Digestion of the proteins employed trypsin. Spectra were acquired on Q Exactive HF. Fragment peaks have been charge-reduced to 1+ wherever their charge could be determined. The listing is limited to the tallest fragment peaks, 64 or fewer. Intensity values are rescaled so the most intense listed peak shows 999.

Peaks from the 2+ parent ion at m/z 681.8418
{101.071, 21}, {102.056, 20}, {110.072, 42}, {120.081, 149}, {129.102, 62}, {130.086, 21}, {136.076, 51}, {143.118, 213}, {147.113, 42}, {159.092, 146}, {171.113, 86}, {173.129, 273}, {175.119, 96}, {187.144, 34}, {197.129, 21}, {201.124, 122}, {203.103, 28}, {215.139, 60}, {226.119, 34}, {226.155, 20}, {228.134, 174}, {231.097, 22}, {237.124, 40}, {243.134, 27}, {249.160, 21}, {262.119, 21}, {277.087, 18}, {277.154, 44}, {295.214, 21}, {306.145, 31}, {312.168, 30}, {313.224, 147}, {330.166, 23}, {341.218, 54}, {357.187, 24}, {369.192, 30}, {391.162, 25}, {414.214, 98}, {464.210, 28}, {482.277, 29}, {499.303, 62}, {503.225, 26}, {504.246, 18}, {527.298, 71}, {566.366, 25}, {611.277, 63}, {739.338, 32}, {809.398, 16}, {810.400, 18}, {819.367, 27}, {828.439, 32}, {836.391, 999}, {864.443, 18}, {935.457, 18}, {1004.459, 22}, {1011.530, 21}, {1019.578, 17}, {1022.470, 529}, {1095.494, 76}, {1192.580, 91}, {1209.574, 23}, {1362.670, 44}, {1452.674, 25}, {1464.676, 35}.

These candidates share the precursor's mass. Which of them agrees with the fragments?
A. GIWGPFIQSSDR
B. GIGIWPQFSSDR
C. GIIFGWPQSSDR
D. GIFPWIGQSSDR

B = GIGIWPQFSSDR.

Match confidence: 99%
Ions assigned:
175.119 y1
464.210 y4
611.277 y5
739.338 y6
836.391 y7
1022.470 y8
1192.580 y10
171.113 b2
228.134 b3
341.218 b4
527.298 b5
819.367 y7-NH3
1004.459 y8-H2O
503.225 y8-NH3²⁺
143.118 a2
313.224 a4
499.303 a5
226.119 int(PQ)
101.071 immonium Q
120.081 immonium F
159.092 immonium W